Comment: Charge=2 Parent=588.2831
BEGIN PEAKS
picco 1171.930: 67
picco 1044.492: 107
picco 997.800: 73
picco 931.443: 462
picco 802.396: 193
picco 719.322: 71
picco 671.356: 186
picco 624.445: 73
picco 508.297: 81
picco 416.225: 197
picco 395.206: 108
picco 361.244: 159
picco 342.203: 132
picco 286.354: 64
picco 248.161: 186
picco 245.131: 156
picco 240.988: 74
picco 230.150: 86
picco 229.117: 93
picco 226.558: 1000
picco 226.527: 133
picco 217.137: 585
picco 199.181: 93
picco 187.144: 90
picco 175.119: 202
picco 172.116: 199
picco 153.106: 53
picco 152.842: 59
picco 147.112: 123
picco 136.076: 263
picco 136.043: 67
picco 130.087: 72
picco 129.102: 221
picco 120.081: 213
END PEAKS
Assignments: 175.119: y(1); 395.206: y(3); 508.297: y(4); 671.356: y(5); 802.396: y(6); 931.443: y(7); 245.131: b(2); 217.137: a(2); 136.076: Y immonium
Peptide: MLEMYIGYR
Est. probability: 0.99
Precursor mass error: +0.1 ppm; Bonds covered: 6 of 8; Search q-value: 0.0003; Neutral mass: 1174.552 Da

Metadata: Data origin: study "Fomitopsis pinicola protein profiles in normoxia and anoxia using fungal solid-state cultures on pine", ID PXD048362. Origin (species): Fomitopsis pinicola. Protease: trypsin. Acquisition was done on Orbitrap Exploris 480.